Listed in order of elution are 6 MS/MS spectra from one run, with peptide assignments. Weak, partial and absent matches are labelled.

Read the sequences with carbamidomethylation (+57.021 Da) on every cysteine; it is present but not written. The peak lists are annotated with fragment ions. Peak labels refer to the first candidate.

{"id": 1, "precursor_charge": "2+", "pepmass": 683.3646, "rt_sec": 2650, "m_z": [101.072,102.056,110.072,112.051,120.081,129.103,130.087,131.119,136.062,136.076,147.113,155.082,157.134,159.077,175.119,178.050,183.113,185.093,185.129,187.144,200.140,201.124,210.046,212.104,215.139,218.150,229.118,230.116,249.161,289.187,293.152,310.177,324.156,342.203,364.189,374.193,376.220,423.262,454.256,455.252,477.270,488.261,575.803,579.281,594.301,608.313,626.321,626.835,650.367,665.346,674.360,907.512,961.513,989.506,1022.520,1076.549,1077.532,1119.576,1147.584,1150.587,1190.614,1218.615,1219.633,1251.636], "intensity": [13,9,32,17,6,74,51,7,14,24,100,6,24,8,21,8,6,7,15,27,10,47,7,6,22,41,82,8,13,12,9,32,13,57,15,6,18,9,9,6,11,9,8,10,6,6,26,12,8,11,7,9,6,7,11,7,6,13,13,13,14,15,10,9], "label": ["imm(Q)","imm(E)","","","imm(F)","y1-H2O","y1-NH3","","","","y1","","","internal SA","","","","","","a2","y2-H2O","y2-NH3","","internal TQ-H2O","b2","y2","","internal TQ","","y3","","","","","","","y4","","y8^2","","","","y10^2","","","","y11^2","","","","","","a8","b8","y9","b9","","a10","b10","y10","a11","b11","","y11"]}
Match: ITQDERFVSAAK with an M+1 precursor
Confidence: 99%
Modifications: none | Calculated mass: 1363.7096 Da | Intensity explained: 53%

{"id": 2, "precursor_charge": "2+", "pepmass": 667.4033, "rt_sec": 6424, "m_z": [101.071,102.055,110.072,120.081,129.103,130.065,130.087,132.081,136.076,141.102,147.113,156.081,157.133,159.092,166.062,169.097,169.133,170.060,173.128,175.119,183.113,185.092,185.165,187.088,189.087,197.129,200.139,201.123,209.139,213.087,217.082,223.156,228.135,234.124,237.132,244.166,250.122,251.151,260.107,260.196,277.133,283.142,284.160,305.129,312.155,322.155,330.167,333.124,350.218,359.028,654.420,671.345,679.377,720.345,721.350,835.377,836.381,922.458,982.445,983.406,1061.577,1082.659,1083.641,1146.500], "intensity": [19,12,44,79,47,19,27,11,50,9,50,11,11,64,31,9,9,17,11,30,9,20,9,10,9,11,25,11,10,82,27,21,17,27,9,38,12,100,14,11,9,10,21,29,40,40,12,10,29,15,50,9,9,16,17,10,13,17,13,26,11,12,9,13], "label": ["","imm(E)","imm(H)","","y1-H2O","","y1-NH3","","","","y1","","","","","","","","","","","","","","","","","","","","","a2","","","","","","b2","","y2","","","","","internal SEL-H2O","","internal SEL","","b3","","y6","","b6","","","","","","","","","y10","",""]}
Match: LHVSELPPSLLK with an M+1 precursor
Confidence: 65%

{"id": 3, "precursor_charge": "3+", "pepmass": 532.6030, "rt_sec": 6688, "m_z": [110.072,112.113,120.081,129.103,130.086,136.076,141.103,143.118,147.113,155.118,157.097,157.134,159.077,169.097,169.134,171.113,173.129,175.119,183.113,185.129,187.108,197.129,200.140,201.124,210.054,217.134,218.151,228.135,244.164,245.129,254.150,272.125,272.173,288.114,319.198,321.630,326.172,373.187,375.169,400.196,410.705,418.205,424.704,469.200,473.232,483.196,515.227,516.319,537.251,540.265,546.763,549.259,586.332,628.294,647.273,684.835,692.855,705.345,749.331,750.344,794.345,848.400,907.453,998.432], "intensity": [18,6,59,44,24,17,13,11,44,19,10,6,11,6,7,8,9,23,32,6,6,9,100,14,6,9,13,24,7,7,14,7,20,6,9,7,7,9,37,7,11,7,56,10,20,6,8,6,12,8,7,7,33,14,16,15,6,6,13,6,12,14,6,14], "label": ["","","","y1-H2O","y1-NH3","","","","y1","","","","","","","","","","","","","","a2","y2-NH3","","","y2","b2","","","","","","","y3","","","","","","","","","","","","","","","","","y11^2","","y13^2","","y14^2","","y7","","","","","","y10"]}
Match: NILSAVGVDADAETAK, carrying a sodium ion in place of a proton (+21.982 Da) at an undetermined site
Confidence: 90%

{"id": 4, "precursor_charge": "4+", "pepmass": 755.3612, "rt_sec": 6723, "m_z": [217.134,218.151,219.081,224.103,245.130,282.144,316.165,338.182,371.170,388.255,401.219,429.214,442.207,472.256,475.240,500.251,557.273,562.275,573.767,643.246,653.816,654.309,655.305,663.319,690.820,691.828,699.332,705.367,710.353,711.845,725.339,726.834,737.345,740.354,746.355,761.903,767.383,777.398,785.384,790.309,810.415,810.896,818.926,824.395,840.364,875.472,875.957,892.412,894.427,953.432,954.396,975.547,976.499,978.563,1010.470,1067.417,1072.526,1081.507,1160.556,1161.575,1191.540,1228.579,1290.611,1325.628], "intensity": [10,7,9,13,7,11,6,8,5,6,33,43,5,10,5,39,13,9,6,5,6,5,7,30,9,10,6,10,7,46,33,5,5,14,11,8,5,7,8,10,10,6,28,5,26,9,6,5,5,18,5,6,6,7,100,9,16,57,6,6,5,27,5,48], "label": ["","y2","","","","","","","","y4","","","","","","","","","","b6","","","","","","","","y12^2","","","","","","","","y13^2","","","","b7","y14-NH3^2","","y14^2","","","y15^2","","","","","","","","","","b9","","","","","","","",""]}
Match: AGFDHDFYNNSINIEELRHNNEGLAK with an M+1 precursor
Confidence: 85%
Modifications: none | Calculated mass: 3016.4064 Da | Intensity explained: 11%

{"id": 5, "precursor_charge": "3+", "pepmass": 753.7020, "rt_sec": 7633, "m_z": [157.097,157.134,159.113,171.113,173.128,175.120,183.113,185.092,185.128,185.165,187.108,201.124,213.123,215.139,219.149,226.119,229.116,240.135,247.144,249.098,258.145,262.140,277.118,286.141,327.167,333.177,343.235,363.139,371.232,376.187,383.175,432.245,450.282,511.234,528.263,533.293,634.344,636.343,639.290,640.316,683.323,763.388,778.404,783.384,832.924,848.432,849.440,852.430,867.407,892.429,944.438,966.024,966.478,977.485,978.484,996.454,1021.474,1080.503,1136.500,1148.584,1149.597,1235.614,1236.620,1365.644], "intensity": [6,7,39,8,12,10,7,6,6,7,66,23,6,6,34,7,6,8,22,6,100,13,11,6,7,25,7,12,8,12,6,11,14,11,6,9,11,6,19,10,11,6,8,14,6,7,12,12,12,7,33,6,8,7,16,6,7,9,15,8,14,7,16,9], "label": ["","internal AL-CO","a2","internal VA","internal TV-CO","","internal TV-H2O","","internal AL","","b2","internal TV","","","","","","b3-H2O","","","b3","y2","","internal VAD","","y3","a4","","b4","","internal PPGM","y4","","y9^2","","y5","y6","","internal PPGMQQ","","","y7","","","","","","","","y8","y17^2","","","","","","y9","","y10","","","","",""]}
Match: SVALPPGMQQIDEEETTVADK with an M+1 precursor
Confidence: 99%
Modifications: none | Calculated mass: 2257.0784 Da | Intensity explained: 55%

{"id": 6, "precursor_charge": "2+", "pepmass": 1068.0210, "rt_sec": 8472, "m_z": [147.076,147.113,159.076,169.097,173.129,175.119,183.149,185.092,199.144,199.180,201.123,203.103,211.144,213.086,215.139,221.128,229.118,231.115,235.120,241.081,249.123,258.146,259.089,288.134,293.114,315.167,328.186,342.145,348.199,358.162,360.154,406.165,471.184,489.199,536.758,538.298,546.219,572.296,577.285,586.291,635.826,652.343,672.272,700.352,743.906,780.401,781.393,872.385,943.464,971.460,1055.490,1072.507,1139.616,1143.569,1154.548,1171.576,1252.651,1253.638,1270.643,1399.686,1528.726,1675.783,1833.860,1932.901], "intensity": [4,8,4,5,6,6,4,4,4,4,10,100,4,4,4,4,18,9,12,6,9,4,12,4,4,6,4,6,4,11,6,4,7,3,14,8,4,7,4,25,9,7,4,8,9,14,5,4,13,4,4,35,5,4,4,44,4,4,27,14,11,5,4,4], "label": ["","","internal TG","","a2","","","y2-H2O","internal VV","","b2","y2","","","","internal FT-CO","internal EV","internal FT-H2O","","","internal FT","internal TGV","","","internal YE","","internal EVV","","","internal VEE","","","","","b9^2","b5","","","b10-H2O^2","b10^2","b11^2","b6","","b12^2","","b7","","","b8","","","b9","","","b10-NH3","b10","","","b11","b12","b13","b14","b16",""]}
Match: SLSLHNQYEVVEEFTGVPS
Confidence: 99%
Modifications: none | Calculated mass: 2134.0219 Da | Intensity explained: 72%

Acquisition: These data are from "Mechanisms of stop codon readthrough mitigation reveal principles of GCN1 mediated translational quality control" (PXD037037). Organisms in this study: Caenorhabditis elegans and Homo sapiens. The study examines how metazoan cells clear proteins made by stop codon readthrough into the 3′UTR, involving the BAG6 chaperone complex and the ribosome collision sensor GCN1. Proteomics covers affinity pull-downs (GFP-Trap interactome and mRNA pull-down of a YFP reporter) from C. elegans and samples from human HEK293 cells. Digestion protease: trypsin. Which instrument and fragmentation? Q Exactive HF and HCD.